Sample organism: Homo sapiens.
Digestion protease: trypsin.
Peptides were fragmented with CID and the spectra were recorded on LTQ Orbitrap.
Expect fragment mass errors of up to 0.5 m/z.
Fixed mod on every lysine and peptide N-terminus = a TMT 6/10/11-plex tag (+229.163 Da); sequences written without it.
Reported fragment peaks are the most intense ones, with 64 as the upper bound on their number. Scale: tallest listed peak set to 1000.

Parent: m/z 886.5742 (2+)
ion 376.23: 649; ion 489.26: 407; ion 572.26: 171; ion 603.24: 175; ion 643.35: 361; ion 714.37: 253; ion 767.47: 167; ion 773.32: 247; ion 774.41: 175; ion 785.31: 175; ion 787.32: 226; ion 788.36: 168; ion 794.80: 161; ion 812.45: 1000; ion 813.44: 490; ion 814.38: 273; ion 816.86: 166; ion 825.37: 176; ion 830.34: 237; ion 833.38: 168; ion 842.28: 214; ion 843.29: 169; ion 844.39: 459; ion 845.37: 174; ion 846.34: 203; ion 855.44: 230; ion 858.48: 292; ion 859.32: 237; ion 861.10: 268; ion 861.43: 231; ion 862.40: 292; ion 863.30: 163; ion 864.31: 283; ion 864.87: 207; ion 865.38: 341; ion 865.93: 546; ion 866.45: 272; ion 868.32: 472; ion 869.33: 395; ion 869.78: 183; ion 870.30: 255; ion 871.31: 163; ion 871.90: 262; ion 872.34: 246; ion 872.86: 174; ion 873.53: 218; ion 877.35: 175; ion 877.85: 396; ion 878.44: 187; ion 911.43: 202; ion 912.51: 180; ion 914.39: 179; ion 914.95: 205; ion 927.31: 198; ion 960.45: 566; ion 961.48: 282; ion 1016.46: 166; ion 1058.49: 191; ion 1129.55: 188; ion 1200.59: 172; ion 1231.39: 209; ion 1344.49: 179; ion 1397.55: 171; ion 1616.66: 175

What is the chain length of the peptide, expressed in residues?
Length: 12 residues.

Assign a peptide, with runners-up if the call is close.
QTLAAFVPLLLK
Estimated confidence: high, 99%
Not ruled out: none close

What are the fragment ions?
812.45	y5
376.23	y1
960.45	b7
813.44	y5 isotope
844.39	b6-NH3
489.26	y2
877.85	p-H2O++
643.35	b4
961.48	b7 isotope
714.37	b5
861.43	b6
911.43	y6
1058.49	y7
1129.55	y8
845.37	b6-NH3 isotope
1200.59	y9
572.26	b3
833.38	a6

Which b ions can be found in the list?
b3, b4, b5, b6 and b7.